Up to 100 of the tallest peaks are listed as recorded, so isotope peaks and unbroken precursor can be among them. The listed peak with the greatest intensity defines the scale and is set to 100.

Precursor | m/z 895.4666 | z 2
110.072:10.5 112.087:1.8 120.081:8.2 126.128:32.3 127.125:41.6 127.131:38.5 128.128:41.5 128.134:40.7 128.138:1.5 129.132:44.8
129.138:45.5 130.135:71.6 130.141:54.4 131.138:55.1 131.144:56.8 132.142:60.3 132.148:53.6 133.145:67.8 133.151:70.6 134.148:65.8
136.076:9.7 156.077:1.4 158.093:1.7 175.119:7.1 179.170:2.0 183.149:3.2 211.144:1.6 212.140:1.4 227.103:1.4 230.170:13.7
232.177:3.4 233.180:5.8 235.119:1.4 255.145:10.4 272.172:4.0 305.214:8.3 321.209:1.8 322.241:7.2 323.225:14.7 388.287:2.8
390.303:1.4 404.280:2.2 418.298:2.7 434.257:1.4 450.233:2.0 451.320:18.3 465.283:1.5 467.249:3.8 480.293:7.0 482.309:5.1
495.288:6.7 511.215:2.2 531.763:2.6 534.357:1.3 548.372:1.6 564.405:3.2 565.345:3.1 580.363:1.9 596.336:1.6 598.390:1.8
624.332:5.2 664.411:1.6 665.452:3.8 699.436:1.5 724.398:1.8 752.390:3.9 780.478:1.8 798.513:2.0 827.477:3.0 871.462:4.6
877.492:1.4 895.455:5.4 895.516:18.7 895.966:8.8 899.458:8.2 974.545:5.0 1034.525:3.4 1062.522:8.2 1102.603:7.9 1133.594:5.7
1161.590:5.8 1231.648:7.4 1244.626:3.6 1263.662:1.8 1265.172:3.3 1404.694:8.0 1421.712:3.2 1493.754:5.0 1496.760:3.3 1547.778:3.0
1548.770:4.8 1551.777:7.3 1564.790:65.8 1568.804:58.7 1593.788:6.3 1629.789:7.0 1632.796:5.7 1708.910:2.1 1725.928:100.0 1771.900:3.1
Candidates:
#1 (+304.21)-W(+3.99)EQFYVM(+15.99)PLPR (likely, 75%)
Observed mass: 1788.919 Da
Matched peaks: [(130.135, "reporter ion"), (133.151, "reporter ion"), (133.145, "reporter ion"), (134.148, "reporter ion"), (132.142, "reporter ion"), (131.144, "reporter ion"), (131.138, "reporter ion"), (130.141, "reporter ion"), (132.148, "reporter ion"), (129.138, "reporter ion"), (129.132, "reporter ion"), (127.125, "reporter ion"), (128.128, "reporter ion"), (128.134, "reporter ion"), (127.131, "reporter ion"), (126.128, "reporter ion"), (255.145, "y2-NH3"), (136.076, "immonium Y"), (305.214, "whole tag"), (120.081, "immonium F"), (1062.522, "b5"), (899.458, "b4"), (1102.603, "y9-CH4SO"), (1231.648, "y10-CH4SO"), (175.119, "y1"), (495.288, "b1"), (1161.590, "b6"), (1133.594, "a6"), (624.332, "b2"), (482.309, "y4"), (974.545, "y8-CH4SO"), (871.462, "a4"), (272.172, "y2"), (752.390, "b3"), (1244.626, "b7-CH4SO"), (1034.525, "a5"), (565.345, "y5-CH4SO"), (827.477, "y7-CH4SO"), (112.087, "immonium R-NH3"), (724.398, "a3"), (158.093, "y1-NH3"), (664.411, "y6-CH4SO"), (596.336, "a2"), (465.283, "y4-NH3"), (128.138, "reporter ion")]

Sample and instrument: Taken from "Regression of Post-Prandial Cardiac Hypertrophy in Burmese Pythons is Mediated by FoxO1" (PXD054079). Organism(s): Python bivittatus. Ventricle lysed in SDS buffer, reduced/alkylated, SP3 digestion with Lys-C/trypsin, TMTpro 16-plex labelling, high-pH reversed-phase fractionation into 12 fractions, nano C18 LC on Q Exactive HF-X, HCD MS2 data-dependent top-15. Enzyme used for proteolysis: trypsin. The instrument was Q Exactive HF-X. Processing: isotope clusters collapsed and converted to charge 1; other peaks left as measured.